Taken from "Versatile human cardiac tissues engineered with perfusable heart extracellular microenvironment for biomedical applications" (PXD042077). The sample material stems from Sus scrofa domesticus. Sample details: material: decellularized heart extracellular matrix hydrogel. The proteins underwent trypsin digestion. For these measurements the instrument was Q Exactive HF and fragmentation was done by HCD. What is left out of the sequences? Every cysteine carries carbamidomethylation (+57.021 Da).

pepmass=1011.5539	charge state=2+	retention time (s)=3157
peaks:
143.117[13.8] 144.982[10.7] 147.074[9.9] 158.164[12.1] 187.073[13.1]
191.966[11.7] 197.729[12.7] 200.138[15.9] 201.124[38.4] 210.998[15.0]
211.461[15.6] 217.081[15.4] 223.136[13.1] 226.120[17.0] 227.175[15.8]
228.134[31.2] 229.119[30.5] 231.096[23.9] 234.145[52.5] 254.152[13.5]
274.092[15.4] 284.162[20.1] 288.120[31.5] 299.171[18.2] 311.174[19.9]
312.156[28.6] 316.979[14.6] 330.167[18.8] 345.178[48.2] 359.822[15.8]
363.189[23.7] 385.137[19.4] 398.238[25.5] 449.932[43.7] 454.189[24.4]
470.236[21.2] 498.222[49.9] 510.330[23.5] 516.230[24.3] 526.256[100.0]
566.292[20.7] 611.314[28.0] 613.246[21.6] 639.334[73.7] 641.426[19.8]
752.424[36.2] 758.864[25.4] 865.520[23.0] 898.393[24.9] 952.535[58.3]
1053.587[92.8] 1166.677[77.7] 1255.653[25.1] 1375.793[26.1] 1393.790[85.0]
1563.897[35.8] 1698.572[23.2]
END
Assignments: y2 +SK at 234.15 | y3 +E at 363.19 | y4 +Y at 526.26 | y5 +L at 639.33 | y6 +L at 752.42 | y8 +SL at 952.54 | y9 +T at 1053.59 | y10 +L at 1166.68 | y12 +NL at 1393.79 | y14 +GI at 1563.90 | b2 +LD at 229.12 | b3 +T at 330.17 | b5 +EG at 516.23 | y3-H2O at 345.18 | y12-H2O at 1375.79 | b3-H2O at 312.16 | b5-H2O at 498.22 | b6-H2O at 611.31 | a2 at 201.12 | EG internal at 187.07 | IN-CO internal at 200.14 | DT internal at 217.08 | LL internal at 227.18 | IN internal at 228.13 | TE internal at 231.10 | TEG internal at 288.12 | GINL internal at 398.24
Candidate: LDTEGINLLTSLLLYESK - almost certain, 99%
Modifications: none | Elemental formula: C91H152N20O31 | Error: +0.0 ppm | Cleavages seen: 13 of 17 | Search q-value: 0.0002 | Order not fixed by the main ion series: L1-D2, N7-L8, S11-L12, S17-K18